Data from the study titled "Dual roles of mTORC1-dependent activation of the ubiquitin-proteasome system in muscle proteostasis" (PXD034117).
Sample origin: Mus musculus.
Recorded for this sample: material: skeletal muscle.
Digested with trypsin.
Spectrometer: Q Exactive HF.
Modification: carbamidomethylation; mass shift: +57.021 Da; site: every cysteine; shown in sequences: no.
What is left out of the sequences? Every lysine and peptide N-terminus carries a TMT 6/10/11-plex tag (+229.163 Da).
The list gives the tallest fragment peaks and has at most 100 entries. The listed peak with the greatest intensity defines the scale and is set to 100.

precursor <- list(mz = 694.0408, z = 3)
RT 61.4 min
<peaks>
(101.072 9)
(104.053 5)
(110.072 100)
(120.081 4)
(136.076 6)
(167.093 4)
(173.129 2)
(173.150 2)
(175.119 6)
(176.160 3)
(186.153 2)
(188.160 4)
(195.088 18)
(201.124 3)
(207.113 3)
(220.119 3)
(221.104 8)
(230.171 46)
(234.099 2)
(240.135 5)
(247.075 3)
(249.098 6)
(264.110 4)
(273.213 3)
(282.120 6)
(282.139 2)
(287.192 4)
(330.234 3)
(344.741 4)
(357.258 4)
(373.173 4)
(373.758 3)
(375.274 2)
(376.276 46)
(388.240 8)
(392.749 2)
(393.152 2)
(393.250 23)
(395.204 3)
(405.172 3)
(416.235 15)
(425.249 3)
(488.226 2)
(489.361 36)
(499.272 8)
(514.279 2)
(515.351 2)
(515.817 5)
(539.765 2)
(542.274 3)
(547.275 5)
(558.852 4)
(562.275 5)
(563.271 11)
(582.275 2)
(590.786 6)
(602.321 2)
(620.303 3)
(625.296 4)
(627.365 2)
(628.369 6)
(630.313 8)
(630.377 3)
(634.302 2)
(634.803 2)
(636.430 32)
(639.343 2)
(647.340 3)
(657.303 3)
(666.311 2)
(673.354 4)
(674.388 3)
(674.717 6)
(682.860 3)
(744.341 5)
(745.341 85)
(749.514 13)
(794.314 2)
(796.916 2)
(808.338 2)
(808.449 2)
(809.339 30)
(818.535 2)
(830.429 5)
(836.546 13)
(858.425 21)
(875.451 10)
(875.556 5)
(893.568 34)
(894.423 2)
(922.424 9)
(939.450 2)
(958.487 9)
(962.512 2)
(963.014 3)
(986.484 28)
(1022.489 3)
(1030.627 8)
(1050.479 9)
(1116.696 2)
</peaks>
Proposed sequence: GEM(ox)MDLQHGSLFLK
ID confidence: 70%
Runners-up: GEMM(ox)DLQHGSLFLK, probability 25%
These differ only in where the modification sits.
From protein: L-lactate dehydrogenase A chain (Ldha, P06151); Position in protein: 60-73; Organism: Mus musculus
Peak labels under the best match: 376.28 (y1), 489.36 (y2), 636.43 (y3), 749.51 (y4), 836.55 (y5), 893.57 (y6), 1030.63 (y7), 515.82 (y7++), 287.19 (b1), 416.24 (b2), 563.27 (b3), 809.34 (b5), 922.42 (b6), 1050.48 (b7), 818.54 (y5-H2O), 875.56 (y6-H2O), 499.27 (b3-CH4SO), 630.31 (b4-CH4SO), 745.34 (b5-CH4SO), 858.43 (b6-CH4SO), 986.48 (b7-CH4SO), 388.24 (a2), 894.42 (a6), 1022.49 (a7), 167.09 (internal HG-CO), 173.13 (internal SL-CO), 195.09 (internal HG), 201.12 (internal SL), 247.08 (internal MD), 264.11 (internal HGS-H2O), 282.12 (internal HGS), 395.20 (internal HGSL), 101.07 (imm Q), 104.05 (imm M), 110.07 (imm H), 120.08 (imm F), 230.17 (whole tag)